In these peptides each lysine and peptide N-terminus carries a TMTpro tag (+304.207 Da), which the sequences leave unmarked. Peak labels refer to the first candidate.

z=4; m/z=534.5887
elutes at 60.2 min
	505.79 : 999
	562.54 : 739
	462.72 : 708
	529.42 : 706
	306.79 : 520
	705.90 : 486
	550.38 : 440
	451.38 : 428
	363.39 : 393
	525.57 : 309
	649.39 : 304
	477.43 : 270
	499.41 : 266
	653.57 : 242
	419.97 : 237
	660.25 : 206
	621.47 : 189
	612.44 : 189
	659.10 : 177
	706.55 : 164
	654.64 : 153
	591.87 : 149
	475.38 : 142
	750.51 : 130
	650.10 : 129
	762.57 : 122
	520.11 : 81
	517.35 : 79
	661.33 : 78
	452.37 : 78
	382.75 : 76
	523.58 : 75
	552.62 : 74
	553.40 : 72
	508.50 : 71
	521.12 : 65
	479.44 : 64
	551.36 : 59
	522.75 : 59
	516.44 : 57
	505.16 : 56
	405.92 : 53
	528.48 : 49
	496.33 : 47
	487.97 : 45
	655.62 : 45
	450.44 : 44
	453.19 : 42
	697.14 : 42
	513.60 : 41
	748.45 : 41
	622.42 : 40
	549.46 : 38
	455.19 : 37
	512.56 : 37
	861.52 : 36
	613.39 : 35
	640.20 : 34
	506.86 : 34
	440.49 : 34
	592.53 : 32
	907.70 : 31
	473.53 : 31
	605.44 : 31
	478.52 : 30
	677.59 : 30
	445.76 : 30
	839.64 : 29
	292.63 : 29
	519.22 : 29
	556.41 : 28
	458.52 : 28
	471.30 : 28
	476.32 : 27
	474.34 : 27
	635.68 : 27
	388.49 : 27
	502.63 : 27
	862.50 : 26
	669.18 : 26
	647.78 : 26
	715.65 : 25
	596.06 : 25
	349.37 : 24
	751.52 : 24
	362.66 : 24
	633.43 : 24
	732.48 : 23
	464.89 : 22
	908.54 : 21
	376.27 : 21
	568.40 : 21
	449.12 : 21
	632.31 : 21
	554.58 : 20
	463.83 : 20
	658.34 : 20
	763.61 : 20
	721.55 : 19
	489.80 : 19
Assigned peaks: 306.79 [b3++], 363.39 [b4++], 376.27 [b1], 419.97 [b5++], 451.38 [y1], 452.37 [y1 isotope], 462.72 [b7+++], 475.38 [b2], 476.32 [b2 isotope], 477.43 [b6++], 505.79 [b8+++], 550.38 [y2], 551.36 [y2 isotope], 562.54 [b10+++], 591.87 [y5++], 612.44 [b3], 613.39 [b3 isotope], 621.47 [y3], 622.42 [y3 isotope], 649.39 [y6++], 705.90 [y7++], 750.51 [y4], 751.52 [y4 isotope], 762.57 [y8++]
Best hit: AVHILDKEAVK (99%)
Molecular formula: C79[13C]21H170N18[15N]6O25 | Share of listed intensity explained: 58% | Bonds covered: 10 of 10 | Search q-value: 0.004 | Observed mass: 2134.326 Da | Residues the ladder does not order: none

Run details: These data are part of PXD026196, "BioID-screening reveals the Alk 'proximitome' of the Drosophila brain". Species sampled: Drosophila melanogaster. Streptavidin pull-down of biotinylated proteins from larval brains, on-bead LysC/trypsin digestion, TMTpro labelling, high-pH reversed-phase fractionation; nanoLC C18 on Orbitrap Fusion Lumos, data-dependent SPS-MS3 reporter quantitation. Sample conditions: material: larval brain; extract: streptavidin pull-down of biotinylated proteins. Digestion of the proteins employed trypsin. Peptides were fragmented with CID and the spectra were recorded on Orbitrap Fusion Lumos. Expect fragment mass errors of up to 0.5 m/z.